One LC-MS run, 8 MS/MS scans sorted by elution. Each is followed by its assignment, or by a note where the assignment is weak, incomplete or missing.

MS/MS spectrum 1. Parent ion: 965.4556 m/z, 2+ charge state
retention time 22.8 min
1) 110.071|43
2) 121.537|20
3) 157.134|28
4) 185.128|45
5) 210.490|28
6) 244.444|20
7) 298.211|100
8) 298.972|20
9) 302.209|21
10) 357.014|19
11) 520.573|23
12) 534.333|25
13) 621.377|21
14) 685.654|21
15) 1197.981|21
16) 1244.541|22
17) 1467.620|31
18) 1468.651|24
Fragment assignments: immonium H (110.071), a2 (157.134), b2 (185.128), b3 (298.211), b5 (534.333), b6 (621.377), y13-CH4SO (1467.620)
Peptide call: ALLVHSDTPM[Oxidation]NAEC[Carbamidomethyl]PTR with an M+2 precursor (toss-up)

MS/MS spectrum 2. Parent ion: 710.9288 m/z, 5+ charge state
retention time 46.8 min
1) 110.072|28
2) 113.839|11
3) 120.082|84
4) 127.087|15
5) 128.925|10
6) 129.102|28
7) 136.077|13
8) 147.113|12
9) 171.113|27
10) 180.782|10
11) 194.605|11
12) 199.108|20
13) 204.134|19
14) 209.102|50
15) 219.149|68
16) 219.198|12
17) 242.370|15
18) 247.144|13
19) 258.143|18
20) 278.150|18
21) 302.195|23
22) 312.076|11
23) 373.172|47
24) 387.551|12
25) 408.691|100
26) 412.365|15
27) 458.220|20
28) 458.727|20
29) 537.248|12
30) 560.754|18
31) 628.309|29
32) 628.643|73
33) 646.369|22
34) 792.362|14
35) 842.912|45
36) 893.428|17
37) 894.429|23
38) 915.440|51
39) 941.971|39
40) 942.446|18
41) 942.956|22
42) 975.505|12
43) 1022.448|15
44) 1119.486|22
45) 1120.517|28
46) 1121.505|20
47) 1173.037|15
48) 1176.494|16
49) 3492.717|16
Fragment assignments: immonium H (110.072), immonium F (120.082), y1-H2O (129.102), y1 (147.113), b2 (209.102), y2-H2O (258.143), b7^2 (373.172), b8^2 (408.691), b9^2 (458.220), b9^2+i (458.727), y6 (792.362), b9 (915.440), y8 (1022.448), y9 (1119.486)
Peptide call: AHAVNHDAVPAAC[Carbamidomethyl]FTHPEISM[Oxidation]VGPTEEQC[Carbamidomethyl]VEK with an M+3 precursor (very likely)
Share of listed intensity explained: 40%

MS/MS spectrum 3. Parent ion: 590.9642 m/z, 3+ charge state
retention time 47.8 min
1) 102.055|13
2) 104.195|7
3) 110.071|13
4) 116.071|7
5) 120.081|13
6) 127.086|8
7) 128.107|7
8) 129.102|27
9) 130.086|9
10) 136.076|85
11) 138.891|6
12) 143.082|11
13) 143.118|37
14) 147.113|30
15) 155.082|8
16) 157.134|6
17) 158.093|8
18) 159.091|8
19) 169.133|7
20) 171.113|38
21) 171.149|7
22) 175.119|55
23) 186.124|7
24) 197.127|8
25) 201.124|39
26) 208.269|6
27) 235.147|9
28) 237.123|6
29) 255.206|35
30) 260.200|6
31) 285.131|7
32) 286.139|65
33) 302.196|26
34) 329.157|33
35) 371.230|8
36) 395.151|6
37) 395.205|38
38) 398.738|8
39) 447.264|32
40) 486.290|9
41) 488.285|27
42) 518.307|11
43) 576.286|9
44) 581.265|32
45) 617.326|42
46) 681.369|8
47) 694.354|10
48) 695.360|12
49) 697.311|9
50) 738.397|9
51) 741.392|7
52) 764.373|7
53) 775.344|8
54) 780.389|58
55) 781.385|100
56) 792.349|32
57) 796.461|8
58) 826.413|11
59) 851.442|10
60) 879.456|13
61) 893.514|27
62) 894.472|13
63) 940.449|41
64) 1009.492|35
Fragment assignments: immonium E (102.055), immonium Y (136.076), y1-NH3 (158.093), y1 (175.119), y4 (488.285), b5 (576.286), y5 (617.326), b12-H2O^2 (697.311), y6 (780.389), b7 (792.349), y7 (879.456)
Peptide call: KM[Oxidation]NVSSEVVYEELAR with an M+1 precursor (near certain)
Share of listed intensity explained: 27%

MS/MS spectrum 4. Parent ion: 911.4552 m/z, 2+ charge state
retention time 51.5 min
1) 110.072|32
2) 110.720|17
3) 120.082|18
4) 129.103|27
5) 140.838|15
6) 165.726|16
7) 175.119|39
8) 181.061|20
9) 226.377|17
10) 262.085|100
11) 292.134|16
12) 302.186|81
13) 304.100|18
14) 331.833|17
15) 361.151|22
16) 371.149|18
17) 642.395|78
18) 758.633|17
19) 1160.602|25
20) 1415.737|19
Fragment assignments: immonium F (120.082), y1 (175.119), b2 (262.085), b3 (361.151), y6 (642.395), y11 (1160.602)
Peptide call: NM[Oxidation]VATQAAFNDGPTVLR with an M+1 precursor (very likely)
Share of listed intensity explained: 46%

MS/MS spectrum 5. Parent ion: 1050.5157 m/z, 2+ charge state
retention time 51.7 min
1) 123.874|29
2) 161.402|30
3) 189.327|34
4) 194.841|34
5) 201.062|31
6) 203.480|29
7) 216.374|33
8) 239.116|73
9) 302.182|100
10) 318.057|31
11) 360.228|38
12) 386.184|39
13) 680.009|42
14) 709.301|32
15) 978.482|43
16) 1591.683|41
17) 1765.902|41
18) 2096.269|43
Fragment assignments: b2 (239.116), b3 (386.184), b6 (709.301), b9 (978.482)
Peptide call: THFADHGIVIDNVSM[Oxidation]DIAK with an M+1 precursor (toss-up)

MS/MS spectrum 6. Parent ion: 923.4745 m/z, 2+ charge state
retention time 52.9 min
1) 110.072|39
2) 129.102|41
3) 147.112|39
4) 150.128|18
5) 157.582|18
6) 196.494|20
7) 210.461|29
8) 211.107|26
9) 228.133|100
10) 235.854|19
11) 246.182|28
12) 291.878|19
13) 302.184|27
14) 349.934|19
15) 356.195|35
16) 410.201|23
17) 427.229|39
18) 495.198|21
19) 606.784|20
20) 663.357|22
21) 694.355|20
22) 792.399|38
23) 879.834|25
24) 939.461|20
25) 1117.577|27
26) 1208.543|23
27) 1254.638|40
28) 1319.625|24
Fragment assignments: immonium H (110.072), y1-H2O (129.102), y1 (147.112), b2-NH3 (211.107), b2 (228.133), y2 (246.182), b3 (356.195), b4-NH3 (410.201), b4 (427.229), b6 (663.357), b7 (792.399), b8 (939.461)
Peptide call: VQQAVHEFLAM[Oxidation]GGDVVK with an M+2 precursor (near certain)
Share of listed intensity explained: 55%

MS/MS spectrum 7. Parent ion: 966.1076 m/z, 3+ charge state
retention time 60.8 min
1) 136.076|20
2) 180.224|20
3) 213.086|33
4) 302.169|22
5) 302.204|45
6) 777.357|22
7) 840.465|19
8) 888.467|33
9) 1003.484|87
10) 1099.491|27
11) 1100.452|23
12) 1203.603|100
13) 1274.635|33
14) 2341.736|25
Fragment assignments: immonium Y (136.076), internal PD (213.086), internal TSI (302.169), y8 (888.467), y9 (1003.484), b10 (1099.491), y11 (1203.603), y12 (1274.635)
Peptide call: GTSIIC[Carbamidomethyl]HNESPDM[Oxidation]YASIDAASHALYR with an M+1 precursor (toss-up)

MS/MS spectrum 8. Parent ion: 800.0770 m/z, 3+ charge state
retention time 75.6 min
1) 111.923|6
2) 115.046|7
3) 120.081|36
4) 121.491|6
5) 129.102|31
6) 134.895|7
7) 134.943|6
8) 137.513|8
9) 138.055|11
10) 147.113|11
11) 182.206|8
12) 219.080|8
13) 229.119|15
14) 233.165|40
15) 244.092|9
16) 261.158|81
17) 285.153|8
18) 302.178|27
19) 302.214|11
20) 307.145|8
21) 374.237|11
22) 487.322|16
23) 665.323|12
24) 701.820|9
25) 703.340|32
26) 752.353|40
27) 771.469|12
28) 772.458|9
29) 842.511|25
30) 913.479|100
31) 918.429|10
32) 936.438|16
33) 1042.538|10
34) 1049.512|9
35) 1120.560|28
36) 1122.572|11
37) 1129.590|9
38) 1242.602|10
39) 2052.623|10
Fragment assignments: y1-H2O (129.102), y1 (147.113), b2 (229.119), y2 (261.158), internal GNL (285.153), y3 (374.237), y4 (487.322), b6 (665.323), b7 (752.353), y7 (771.469), y8 (842.511), b9-H2O (918.429), b9 (936.438), b10 (1049.512), b11 (1120.560)
Peptide call: LDIDHASPSLAM[Oxidation]SEAAGNLLLNK with an M+2 precursor (near certain)
Share of listed intensity explained: 45%

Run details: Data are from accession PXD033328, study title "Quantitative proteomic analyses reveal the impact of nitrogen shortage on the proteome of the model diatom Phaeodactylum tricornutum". Organism: Phaeodactylum tricornutum. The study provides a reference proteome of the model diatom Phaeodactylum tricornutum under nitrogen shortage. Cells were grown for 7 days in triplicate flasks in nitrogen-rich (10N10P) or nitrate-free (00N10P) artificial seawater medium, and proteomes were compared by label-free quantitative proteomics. Sample conditions: strain: Pt1 CCMP2561; material: cells; time: 7 days. Protease used: trypsin. Measured on Q Exactive HF (HCD).